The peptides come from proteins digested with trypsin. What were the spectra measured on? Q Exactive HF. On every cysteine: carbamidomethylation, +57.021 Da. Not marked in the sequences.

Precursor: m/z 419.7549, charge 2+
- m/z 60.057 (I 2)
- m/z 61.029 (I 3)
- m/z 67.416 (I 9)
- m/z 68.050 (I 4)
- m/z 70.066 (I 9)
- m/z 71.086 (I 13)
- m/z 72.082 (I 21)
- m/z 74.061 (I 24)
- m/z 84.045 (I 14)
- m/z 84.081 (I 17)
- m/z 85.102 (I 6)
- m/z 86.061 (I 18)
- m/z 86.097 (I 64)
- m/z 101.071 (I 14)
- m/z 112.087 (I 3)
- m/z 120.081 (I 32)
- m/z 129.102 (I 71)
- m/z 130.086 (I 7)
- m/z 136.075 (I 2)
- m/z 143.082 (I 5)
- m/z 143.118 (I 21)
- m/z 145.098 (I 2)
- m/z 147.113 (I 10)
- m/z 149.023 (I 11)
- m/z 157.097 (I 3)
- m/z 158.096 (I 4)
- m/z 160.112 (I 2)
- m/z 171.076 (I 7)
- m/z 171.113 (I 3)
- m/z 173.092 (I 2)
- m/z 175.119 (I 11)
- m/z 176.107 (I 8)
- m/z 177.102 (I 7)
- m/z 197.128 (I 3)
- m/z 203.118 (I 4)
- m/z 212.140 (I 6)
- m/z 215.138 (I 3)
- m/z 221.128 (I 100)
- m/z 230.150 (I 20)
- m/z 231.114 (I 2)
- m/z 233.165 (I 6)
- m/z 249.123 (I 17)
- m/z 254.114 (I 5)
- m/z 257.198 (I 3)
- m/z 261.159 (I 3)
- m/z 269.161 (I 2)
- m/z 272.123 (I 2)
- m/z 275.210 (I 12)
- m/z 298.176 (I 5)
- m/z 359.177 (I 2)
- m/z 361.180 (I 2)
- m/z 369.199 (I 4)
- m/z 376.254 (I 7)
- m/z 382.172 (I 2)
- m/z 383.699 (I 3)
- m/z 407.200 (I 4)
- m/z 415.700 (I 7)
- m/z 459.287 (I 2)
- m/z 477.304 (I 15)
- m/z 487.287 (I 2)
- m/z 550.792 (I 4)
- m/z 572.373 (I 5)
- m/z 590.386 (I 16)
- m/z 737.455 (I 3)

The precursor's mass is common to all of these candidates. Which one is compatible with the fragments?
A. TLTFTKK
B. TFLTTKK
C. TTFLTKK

It is B, TFLTTKK. Totals of matched b and y ions: 5 for A, 7 for B and 4 for C.

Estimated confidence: very strong
Annotated peaks:
a2+: 221.128
y1-H2O+: 129.102
immonium L/I: 86.097
immonium F: 120.081
a1+: 74.061
y4-H2O++: 230.150
b2+: 249.123
immonium K-NH3: 84.081
y5+: 590.386
y4+: 477.304
y2+: 275.210
y1+: 147.113
y3+: 376.254
y1-NH3+: 130.086
internal FL-CO: 233.165
y5-H2O+: 572.373
y6+: 737.455
y2-H2O+: 257.198
internal LT-H2O: 197.128
internal FL: 261.159
internal LT: 215.138
b2-H2O+: 231.114